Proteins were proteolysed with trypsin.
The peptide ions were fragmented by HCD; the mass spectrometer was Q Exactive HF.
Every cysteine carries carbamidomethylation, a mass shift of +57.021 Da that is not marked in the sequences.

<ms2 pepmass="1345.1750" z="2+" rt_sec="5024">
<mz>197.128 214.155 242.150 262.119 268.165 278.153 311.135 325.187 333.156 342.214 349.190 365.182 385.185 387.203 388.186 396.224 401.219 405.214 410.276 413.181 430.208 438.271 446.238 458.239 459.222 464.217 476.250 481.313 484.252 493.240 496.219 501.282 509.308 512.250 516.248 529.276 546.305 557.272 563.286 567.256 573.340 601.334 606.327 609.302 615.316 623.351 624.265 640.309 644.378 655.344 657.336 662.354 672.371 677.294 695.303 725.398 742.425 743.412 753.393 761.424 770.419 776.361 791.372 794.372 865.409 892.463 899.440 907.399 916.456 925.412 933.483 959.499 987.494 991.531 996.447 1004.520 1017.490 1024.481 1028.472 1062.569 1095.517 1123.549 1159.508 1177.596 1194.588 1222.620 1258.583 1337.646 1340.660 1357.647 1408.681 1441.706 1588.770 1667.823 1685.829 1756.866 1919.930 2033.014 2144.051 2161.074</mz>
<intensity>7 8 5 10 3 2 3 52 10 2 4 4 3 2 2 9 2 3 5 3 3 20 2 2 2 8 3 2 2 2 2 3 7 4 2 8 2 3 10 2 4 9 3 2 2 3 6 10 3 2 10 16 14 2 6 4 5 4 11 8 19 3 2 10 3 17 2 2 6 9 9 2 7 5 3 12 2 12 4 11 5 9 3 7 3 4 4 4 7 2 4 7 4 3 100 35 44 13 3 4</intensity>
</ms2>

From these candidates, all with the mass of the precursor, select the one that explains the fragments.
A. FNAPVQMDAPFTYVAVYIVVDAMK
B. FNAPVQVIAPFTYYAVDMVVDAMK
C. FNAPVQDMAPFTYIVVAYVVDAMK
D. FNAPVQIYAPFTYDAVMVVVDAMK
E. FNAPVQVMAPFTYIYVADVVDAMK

Choice D, FNAPVQIYAPFTYDAVMVVVDAMK. In terms of matched b and y ions, the counts are 12 for A, 12 for B, 13 for C, 26 for D and 12 for E.

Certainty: 99%
Matched peaks:
internal-PV 197.128
internal-QI-CO 214.155
internal-QI 242.150
b2 262.119
internal-APV 268.165
y2 278.153
internal-PVQ 325.187
b3 333.156
y3 349.190
internal-APVQ 396.224
internal-AVMV 401.219
internal-QIY 405.214
b4-NH3 413.181
b4 430.208
internal-PVQI 438.271
y4 464.217
internal-QIYA 476.250
a5 501.282
b5-NH3 512.250
b5 529.276
y5 563.286
internal-PVQIY 601.334
internal-PFTYD 624.265
b6-NH3 640.309
b6 657.336
y6 662.354
internal-PVQIYA 672.371
internal-PFTYDA 695.303
a7 742.425
y7-H2O 743.412
b7-NH3 753.393
y7 761.424
b7 770.419
y8 892.463
b8-NH3 916.456
b8 933.483
b9-NH3 987.494
y9 991.531
b9 1004.520
y10 1062.569
y11 1177.596
y12 1340.660
y13 1441.706
y14 1588.770
y15-H2O 1667.823
y15 1685.829
y16 1756.866
y17 1919.930
y18 2033.014
y19-NH3 2144.051
y19 2161.074